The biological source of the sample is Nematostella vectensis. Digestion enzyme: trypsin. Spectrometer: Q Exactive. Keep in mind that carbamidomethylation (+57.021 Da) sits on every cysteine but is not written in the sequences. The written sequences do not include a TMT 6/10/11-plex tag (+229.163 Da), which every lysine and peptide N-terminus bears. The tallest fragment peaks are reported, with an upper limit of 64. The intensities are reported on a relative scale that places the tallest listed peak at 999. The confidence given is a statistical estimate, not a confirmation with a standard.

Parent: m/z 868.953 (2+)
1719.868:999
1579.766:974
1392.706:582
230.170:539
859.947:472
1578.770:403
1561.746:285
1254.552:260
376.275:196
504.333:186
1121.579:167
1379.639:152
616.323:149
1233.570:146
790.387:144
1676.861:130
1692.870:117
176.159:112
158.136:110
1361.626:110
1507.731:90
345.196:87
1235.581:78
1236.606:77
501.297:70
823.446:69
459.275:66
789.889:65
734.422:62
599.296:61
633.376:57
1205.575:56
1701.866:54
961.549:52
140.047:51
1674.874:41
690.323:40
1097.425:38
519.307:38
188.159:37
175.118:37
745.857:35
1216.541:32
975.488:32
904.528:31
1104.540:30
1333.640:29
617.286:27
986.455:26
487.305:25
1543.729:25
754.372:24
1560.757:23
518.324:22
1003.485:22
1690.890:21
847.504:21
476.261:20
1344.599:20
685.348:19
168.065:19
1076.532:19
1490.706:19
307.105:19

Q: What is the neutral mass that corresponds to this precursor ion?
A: Multiplying (m/z − 1.00728) by 2 gives a neutral mass of 1735.891 Da.

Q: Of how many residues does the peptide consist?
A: 11 residues long.

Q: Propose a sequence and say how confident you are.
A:
* DRDCGGLTEQK (very strong)

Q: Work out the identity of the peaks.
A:
m/z 376.275: y1
m/z 504.333: y2
m/z 633.376: y3
m/z 734.422: y4
m/z 847.504: y5
m/z 904.528: y6
m/z 961.549: y7
m/z 1121.579: y8
m/z 1236.606: y9
m/z 1392.706: y10
m/z 345.196: b1
m/z 501.297: b2
m/z 616.323: b3
m/z 1003.485: b7
m/z 1233.570: b9
m/z 617.286: b9++
m/z 1361.626: b10
m/z 487.305: y2-NH3
m/z 599.296: b3-NH3
m/z 986.455: b7-NH3
m/z 1216.541: b9-NH3
m/z 1344.599: b10-NH3
m/z 975.488: a7
m/z 1205.575: a9
m/z 1333.640: a10
m/z 859.947: precursor-H2O++
m/z 230.170: intact tag

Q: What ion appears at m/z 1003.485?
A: Assignment for m/z 1003.485: b7, i.e. the first 7 residues (DRDCGGL), charge 1+.

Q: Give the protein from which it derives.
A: Malic enzyme (NEMVEDRAFT_v1g222944, A7T6B8), residues 281 to 291.

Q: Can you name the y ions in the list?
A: y1, y2, y3, y4, y5, y6, y7, y8, y9 and y10.

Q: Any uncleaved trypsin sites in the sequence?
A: Missed sites: 1, after R2.